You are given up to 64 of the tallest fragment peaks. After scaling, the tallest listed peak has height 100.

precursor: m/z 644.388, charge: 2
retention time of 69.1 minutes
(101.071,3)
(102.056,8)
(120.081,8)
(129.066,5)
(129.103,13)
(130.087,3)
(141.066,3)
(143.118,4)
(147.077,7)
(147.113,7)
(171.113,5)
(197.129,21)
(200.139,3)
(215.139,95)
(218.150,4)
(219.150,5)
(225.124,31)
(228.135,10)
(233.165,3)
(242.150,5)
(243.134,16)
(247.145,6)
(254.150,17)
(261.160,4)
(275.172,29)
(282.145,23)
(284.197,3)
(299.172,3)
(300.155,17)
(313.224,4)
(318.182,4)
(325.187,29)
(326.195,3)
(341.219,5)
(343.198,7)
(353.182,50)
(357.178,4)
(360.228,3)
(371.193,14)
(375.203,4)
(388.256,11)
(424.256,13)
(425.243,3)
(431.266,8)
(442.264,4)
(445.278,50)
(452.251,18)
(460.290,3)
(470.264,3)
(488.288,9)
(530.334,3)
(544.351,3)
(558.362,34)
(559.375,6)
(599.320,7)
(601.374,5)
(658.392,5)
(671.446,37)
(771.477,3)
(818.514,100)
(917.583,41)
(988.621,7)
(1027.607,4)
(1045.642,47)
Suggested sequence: ELGAVFLIGIGAK (0.99)
PTMs: none | Calculated monoisotopic mass: 1286.7598 Da | Backbone bonds with an ion: 11 of 12 | Protein: Aspartate--ammonia ligase (asnA, Q7NA83) | Precursor neutral mass: 1286.761 Da
Fragment annotation:
101.07: int. GA-28
102.06: a1
120.08: F immonium
129.07: int. GA
129.10: y1-18
130.09: y1-17
143.12: int. LG-28
147.11: y1
171.11: int. LG
200.14: y2-18
215.14: a2
218.15: y2
219.15: int. VF-28
225.12: b2-18
228.14: int. GAV
233.17: int. FL-28
242.15: int. LGA
243.13: b2
247.15: int. VF
261.16: int. FL
275.17: y3
282.15: b3-18
284.20: int. LIG
299.17: int. GIGA
300.16: b3
318.18: int. AVF
341.22: int. LGAV
343.20: a4
353.18: b4-18
360.23: int. VFL
371.19: b4
375.20: int. GAVF
388.26: y4
431.27: int. AVFL
442.26: a5
445.28: y5
452.25: b5-18
470.26: b5
558.36: y6
559.38: y6 M+1
599.32: b6-18
671.45: y7
818.51: y8
917.58: y9
988.62: y10
1045.64: y11

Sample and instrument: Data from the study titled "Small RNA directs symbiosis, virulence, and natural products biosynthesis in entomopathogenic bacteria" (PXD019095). Source organism: Photorhabdus laumondii. The protease here was trypsin. Instrument | Q Exactive.